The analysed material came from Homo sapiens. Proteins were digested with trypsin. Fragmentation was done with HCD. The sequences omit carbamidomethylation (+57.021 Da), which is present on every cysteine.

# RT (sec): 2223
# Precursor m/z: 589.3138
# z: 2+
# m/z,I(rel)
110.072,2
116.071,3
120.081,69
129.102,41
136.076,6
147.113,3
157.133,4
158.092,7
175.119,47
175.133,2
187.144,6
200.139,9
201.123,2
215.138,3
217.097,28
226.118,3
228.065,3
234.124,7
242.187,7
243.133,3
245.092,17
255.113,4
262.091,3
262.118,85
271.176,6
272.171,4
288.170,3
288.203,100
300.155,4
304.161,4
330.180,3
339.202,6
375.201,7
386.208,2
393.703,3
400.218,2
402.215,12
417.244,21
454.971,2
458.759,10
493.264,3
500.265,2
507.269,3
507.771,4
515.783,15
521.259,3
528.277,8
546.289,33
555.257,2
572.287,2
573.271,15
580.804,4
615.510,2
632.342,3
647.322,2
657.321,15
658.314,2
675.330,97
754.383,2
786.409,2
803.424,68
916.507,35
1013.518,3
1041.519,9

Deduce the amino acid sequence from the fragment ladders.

The precursor at m/z 589.3138, charge 2+, has a neutral mass of 1176.613 Da.

y series, C-terminal residue first, counted from water plus a proton (19.018):
y1 175.119: +156.101 = R
y2 304.161: +129.042 = E
y3 417.244: +113.083 = L/I
y4 546.289: +129.045 = E
y5 675.330: +129.041 = E
y6 803.424: +128.094 = K
y7 916.507: +113.083 = L/I
Interval from the last y ion to the full peptide (MH+): 261.11 = a gap that fits F + N (order open)

b series, N-terminal end first, starting from the mass of a proton (1.007):
b2 262.118: +261.111 = a gap that fits F + N (order open)
b3 375.201: +113.083 = L/I
b5 632.342: +257.141 = a gap that fits E + K, or R + T (order open)

These steps get as far as [gap 261.111]LKEELER, leaving the gaps open. L = Leu or Ile.

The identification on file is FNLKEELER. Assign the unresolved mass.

- FN: calculated 261.111, observed 261.111
The peptide's calculated mass is 1176.614 Da.

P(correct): 99%
Annotated peaks:
* 175.12 = y1
* 304.16 = y2
* 417.24 = y3
* 546.29 = y4
* 675.33 = y5
* 803.42 = y6
* 402.22 = y6++
* 916.51 = y7
* 458.76 = y7++
* 515.78 = y8++
* 262.12 = b2
* 375.20 = b3
* 632.34 = b5
* 158.09 = y1-NH3
* 400.22 = y3-NH3
* 528.28 = y4-H2O
* 657.32 = y5-H2O
* 393.70 = y6-NH3++
* 1013.52 = y8-NH3
* 507.27 = y8-NH3++
* 245.09 = b2-NH3
* 234.12 = a2
* 580.80 = parent-NH3++
* 215.14 = internal-EL-CO
* 242.19 = internal-LK
* 243.13 = internal-EL
* 120.08 = immonium F
* 507.77 = y8-NH3++ M+1